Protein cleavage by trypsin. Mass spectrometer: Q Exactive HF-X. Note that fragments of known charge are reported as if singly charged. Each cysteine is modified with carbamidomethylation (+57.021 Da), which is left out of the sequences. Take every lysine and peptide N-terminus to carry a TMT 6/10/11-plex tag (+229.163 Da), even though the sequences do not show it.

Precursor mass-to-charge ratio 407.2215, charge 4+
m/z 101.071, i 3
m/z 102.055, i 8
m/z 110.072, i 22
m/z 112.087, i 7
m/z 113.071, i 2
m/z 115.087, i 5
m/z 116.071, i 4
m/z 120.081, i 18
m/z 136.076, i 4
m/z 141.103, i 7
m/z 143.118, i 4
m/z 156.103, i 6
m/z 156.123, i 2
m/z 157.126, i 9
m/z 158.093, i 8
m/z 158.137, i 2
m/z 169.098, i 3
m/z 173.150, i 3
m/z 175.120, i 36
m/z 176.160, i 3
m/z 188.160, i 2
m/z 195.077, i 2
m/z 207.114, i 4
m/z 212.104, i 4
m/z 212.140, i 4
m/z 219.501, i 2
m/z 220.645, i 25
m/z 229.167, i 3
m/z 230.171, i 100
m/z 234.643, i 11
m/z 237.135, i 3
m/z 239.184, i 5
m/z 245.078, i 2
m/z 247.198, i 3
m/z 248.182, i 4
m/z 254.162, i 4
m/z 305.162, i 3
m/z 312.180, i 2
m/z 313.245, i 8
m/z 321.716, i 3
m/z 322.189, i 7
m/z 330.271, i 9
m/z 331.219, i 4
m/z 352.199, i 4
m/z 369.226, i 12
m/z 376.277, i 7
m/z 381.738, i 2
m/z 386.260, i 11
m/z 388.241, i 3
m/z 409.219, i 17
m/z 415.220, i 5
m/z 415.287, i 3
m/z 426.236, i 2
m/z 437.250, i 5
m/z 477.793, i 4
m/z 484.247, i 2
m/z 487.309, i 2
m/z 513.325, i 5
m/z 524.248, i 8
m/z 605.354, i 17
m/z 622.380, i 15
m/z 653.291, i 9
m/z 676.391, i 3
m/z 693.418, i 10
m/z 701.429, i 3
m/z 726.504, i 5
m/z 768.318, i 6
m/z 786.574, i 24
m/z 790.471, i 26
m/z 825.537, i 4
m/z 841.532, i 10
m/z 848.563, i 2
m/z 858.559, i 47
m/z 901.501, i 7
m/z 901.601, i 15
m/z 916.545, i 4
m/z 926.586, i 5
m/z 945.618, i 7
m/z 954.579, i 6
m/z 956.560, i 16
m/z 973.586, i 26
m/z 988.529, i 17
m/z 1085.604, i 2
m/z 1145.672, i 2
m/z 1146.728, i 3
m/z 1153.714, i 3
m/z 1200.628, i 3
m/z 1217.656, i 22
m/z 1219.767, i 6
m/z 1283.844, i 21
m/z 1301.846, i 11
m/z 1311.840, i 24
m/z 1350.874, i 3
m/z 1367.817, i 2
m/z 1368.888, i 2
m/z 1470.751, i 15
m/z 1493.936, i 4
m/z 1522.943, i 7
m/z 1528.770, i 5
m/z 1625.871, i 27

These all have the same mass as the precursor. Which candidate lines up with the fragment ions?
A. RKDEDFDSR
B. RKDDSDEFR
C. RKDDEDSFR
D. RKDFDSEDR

RKDDEDSFR, listed as C. b and y ions with a match: 4 for A, 6 for B, 9 for C and 3 for D.

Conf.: 0.99
Matched peaks:
y1 175.120
y2 322.189
y3 409.219
y4 524.248
y5 653.291
y6 768.318
b3 858.559
b4 973.586
b6 1217.656
y1-NH3 158.093
y2-NH3 305.162
b2-NH3 726.504
b3-NH3 841.532
b4-NH3 956.560
b5-NH3 1085.604
b6-NH3 1200.628
parent 1625.871
immonium E 102.055
immonium R-NH3 112.087
immonium F 120.081
tag ion 230.171